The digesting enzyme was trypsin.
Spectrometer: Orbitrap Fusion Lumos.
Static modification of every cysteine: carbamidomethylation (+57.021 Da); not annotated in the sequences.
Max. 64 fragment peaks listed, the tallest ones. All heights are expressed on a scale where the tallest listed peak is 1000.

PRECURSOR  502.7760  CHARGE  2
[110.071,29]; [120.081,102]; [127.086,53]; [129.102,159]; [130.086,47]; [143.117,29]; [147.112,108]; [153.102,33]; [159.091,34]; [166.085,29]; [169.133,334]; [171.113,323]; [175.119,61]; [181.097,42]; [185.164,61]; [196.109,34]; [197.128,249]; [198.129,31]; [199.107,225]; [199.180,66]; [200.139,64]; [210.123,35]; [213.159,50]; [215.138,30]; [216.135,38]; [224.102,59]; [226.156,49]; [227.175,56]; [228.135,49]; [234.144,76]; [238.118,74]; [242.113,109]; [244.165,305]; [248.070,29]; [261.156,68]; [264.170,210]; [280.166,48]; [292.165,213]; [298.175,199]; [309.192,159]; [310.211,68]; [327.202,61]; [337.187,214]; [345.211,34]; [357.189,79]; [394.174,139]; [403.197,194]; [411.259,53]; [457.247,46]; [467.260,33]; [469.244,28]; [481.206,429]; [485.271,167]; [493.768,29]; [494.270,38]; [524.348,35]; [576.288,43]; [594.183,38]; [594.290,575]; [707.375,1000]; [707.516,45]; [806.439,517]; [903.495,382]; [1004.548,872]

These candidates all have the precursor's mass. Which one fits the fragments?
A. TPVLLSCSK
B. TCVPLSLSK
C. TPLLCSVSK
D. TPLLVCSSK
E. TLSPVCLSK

The answer is A, TPVLLSCSK. In terms of matched b and y ions, the counts are 12 for A, 3 for B, 5 for C, 7 for D and 4 for E.

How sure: 99%
Fragment assignments:
707.375 y6
1004.548 prec
594.290 y5
806.439 y7
481.206 y4
903.495 y8
169.133 int PV-CO
171.113 a2
197.128 int PV
199.107 b2
298.175 b3
129.102 y1-H2O
394.174 y3
147.112 y1
234.144 y2
310.211 int PVL
199.180 int LL-CO
185.164 int VL-CO
227.175 int LL
411.259 b4
213.159 int VL
280.166 b3-H2O
130.086 y1-NH3
181.097 b2-H2O
216.135 y2-H2O
524.348 b5
493.768 prec-H2O²⁺
248.070 int SC